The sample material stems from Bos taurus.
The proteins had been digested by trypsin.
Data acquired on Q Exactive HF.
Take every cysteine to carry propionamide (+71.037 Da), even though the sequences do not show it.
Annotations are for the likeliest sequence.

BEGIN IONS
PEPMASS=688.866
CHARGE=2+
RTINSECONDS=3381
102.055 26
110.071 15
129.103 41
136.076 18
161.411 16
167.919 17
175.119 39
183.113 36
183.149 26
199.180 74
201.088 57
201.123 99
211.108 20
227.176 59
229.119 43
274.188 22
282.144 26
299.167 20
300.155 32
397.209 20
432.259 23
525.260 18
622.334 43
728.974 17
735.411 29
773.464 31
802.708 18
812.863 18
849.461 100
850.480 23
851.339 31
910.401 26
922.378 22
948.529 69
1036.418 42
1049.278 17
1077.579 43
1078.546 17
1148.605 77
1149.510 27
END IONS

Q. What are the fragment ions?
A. 102.055 -> a1; 175.119 -> y1; 201.088 -> internal AE; 201.123 -> a2; 211.108 -> b2-18; 229.119 -> b2; 274.188 -> y2; 282.144 -> b3-18; 300.155 -> b3; 432.259 -> y4; 622.334 -> y5; 735.411 -> y6; 849.461 -> y7; 948.529 -> y8; 1077.579 -> y9; 1148.605 -> y10

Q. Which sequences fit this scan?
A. EVAEVNLW[Trp->Kynurenin]GTVR 0.90

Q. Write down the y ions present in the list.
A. y1, y2, y4, y5, y6, y7, y8, y9 and y10.

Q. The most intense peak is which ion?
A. m/z 849.461 = y7; the last 7 residues (NLWGTVR), charge 1+.

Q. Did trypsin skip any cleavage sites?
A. None.